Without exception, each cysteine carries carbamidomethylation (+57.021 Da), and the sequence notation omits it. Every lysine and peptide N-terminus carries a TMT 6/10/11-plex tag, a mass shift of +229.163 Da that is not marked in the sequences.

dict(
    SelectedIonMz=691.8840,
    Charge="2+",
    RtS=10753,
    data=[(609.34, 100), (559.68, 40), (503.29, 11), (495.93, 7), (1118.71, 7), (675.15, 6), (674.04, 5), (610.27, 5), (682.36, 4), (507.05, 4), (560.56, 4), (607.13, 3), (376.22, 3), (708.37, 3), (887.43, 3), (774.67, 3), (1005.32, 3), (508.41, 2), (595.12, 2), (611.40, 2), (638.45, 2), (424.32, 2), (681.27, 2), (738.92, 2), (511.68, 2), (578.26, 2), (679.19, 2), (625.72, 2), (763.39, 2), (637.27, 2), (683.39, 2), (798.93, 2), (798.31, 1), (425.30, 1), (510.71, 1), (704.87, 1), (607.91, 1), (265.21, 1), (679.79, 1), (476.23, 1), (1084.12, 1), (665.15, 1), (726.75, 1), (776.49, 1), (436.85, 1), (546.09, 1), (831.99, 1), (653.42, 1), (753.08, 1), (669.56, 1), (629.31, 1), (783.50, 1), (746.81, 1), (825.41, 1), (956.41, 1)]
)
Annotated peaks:
- 503.29: b7++
- 1118.71: b8
- 675.15: y6
- 607.13: b3
- 708.37: b4
- 1005.32: b7
- 508.41: b2
Candidate peptides:
  FMVTPEALVF (85%)
PTMs: only the fixed ones
Bond coverage: 5 of 9
Protein match: RRM domain-containing protein (PAPYR_1547, A0ABQ8UUV6)
Position in protein: 582-591

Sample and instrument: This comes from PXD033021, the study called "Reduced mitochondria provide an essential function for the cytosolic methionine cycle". The sample material stems from Paratrimastix pyriformis. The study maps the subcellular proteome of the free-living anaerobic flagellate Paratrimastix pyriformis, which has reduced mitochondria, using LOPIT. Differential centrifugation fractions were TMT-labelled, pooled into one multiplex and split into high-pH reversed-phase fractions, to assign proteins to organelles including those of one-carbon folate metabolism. Sample conditions: material: cells; tmt channels: differential centrifugation subcellular fractions (LOPIT). Proteolysis: trypsin. Instrument: Orbitrap Fusion, CID. Fragment masses are of low resolution, good to about 0.5 m/z.